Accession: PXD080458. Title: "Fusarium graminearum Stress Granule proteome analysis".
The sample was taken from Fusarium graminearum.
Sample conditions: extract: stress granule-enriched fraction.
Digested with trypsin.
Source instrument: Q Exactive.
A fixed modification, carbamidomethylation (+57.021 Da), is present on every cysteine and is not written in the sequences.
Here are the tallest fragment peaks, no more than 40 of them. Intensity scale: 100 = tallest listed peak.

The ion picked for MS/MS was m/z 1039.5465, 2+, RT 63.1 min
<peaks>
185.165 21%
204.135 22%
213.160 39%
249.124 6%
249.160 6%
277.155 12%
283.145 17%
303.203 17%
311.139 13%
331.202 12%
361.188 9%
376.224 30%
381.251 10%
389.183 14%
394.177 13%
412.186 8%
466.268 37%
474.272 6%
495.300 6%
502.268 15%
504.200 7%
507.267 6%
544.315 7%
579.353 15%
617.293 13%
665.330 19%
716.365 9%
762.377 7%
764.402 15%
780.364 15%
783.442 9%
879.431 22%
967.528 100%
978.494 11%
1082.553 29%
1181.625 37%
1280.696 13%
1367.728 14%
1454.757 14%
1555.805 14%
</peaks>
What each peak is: 204.135 (y2) | 303.203 (y3) | 466.268 (y4) | 579.353 (y5) | 783.442 (y7) | 967.528 (y9) | 1082.553 (y10) | 1181.625 (y11) | 1280.696 (y12) | 1367.728 (y13) | 1454.757 (y14) | 1555.805 (y15) | 213.160 (b2) | 376.224 (b3) | 185.165 (a2) | 249.124 (internal FT) | 249.160 (internal LY-CO) | 277.155 (internal LY) | 283.145 (internal YF-CO) | 311.139 (internal YF) | 389.183 (internal PSGF) | 394.177 (internal YFT-H2O) | 412.186 (internal YFT) | 502.268 (internal PSGFI) | 665.330 (internal PSGFIY)
Match: VLYFTSSVVDPSGFIYVGK, confident
PTMs: none
Chemical formula: C100H148N20O28
Share of listed intensity explained: 77%
Cleavages seen: 14 of 18
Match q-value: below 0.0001
Protein match: NFACT RNA-binding domain-containing protein (FUG_LOCUS323948, A0A4U9EVK0)
Location: 2-20
Measured neutral mass: 2077.078 Da
Order taken from the database: V1-L2, P11-S12, G13-F14, G18-K19